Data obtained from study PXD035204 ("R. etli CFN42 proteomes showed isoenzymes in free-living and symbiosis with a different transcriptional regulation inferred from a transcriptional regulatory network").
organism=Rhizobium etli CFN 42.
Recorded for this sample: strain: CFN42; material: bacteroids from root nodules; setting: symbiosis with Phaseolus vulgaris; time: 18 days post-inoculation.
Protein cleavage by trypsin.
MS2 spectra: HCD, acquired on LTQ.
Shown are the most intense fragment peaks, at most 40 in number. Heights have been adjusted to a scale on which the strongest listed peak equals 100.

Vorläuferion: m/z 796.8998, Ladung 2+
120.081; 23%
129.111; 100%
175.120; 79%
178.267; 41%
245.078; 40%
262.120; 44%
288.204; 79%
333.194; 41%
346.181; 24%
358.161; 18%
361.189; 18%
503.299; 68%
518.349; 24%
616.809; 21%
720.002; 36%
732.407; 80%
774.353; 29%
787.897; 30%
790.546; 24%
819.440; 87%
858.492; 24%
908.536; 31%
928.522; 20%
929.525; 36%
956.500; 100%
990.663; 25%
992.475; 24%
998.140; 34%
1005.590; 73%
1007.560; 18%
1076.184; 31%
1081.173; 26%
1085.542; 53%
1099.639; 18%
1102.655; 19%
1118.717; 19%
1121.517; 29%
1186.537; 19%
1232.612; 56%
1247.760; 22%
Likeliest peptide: FGGVFEHSPFIAER (prob. 0.99)
Monoisotopic mass: 1591.7783 Da | Precursor error: +4.2 ppm | Protein match: 2-oxo-4-hydroxy-4-carboxy-5-ureidoimidazoline decarboxylase (RHE_CH03141, Q2K5H9) | Species: Rhizobium etli
Ions assigned: 120.081 immonium F, 175.120 y1, 262.120 b3, 333.194 a4, 361.189 b4, 616.809 y10^2+, 732.407 y6, 787.897 p-H2O^2+, 819.440 y7, 956.500 y8, 1085.542 y9, 1232.612 y10